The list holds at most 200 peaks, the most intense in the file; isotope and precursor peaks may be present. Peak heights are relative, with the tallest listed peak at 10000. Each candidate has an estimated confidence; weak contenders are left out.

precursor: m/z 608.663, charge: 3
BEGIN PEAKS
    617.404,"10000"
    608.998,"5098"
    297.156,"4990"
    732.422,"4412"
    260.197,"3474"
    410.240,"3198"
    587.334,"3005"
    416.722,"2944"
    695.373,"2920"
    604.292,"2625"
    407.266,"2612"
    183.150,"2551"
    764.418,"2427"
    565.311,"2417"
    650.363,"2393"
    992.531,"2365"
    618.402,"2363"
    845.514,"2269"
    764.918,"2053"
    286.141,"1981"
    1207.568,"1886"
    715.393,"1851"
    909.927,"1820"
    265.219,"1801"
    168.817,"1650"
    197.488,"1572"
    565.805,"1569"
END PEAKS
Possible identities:
  AN[Ammonia-loss]KIDGLHM[Oxidation]IDPIFLK, medium, 75%
Labelled peaks: y5 = 617.404; b3 = 297.156; y6 = 732.422; y2 = 260.197; b4 = 410.240; parent-CH4SO³⁺ = 587.334; b8²⁺ = 416.722; b7 = 695.373; b11²⁺ = 604.292; y3 = 407.266; y13²⁺ = 764.418; y9²⁺ = 565.311; y11²⁺ = 650.363; y5 iso1 = 618.402; y7 = 845.514; y13²⁺ iso1 = 764.918; IDG internal = 286.141; b11 = 1207.568

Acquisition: The study's record names Ramazzottius varieornatus and Hypsibius exemplaris. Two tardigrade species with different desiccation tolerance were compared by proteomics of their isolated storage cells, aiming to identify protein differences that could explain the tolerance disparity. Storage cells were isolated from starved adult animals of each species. Experimental condition: material: storage cells; treatment: starved 48 h. Proteins were cut into peptides with trypsin. Fragmentation by HCD; spectra measured on Orbitrap Exploris 480.